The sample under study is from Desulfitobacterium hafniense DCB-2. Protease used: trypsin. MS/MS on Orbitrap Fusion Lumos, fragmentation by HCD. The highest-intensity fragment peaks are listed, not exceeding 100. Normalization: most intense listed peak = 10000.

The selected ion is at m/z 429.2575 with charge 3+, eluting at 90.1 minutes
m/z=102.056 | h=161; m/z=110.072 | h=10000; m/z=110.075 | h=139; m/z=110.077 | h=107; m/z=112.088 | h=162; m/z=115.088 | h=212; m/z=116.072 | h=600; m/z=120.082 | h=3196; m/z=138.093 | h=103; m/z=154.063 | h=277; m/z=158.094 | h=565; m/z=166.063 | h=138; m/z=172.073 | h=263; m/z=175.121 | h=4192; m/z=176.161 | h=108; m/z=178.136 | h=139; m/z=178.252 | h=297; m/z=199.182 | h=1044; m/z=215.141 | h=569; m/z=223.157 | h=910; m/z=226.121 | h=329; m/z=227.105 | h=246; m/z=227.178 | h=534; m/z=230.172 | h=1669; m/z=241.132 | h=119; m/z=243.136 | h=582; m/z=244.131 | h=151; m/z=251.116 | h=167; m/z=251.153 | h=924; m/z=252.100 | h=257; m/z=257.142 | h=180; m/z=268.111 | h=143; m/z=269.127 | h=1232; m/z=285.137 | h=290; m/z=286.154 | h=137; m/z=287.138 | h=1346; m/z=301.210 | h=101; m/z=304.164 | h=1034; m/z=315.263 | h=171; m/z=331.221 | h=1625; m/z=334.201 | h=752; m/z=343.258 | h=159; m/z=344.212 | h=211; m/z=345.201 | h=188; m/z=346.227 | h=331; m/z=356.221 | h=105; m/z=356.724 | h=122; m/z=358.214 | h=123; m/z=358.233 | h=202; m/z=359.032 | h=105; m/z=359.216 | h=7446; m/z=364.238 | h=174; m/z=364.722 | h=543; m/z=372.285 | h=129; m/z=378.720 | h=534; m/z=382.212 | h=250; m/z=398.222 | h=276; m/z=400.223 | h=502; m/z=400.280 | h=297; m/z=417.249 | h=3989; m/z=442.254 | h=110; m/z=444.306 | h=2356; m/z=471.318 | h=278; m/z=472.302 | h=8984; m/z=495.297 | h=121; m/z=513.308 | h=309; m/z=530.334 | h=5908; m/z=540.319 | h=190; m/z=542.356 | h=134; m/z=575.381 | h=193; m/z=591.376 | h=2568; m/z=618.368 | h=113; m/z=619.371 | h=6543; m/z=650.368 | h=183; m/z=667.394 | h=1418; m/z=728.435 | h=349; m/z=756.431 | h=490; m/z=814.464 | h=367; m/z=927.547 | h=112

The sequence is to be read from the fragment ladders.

Charge 3+ and m/z 429.2575 put the neutral mass of the precursor at 1284.751 Da.

We read the y series from the C-terminus, starting from water plus a proton (19.018):
y1 175.121: +156.103 = R
y2 304.164: +129.043 = E
y3 417.249: +113.085 = L/I
y4 530.334: +113.085 = L/I
y5 667.394: +137.060 = H
y6 814.464: +147.070 = F
y7 927.547: +113.083 = L/I
From the end of the y ladder to the whole peptide (MH+): 358.21 = E with the terminal +229.16

b series, read from the N-terminus, starting from a proton (1.007):
b1 359.216: +358.209 = E with the terminal +229.16
b2 472.302: +113.086 = L/I
b3 619.371: +147.069 = F
b4 756.431: +137.060 = H

The assignment is [+229.1629]-ELFHLIER, and calculation gives its mass as 1284.739 Da. The mass differences alone cannot distinguish L from I.

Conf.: 99%
Fragment annotation: {"175.121": "y1", "304.164": "y2", "417.249": "y3", "530.334": "y4", "667.394": "y5", "334.201": "y5²⁺", "814.464": "y6", "927.547": "y7", "359.216": "b1", "472.302": "b2", "619.371": "b3", "756.431": "b4", "378.720": "b4²⁺", "158.094": "y1-NH3", "286.154": "y2-H2O", "287.138": "y2-NH3", "400.223": "y3-NH3", "513.308": "y4-NH3", "650.368": "y5-NH3", "331.221": "a1", "444.306": "a2", "591.376": "a3", "728.435": "a4", "199.182": "int. LI-CO", "215.141": "int. IE-CO", "223.157": "int. HL-CO", "227.178": "int. LI", "243.136": "int. IE", "251.153": "int. HL", "257.142": "int. FH-CO", "285.137": "int. FH", "356.221": "int. LIE", "364.238": "int. HLI", "398.222": "int. LFH", "102.056": "imm. E", "110.072": "imm. H", "112.088": "imm. R-NH3", "120.082": "imm. F", "230.172": "cleaved tag"}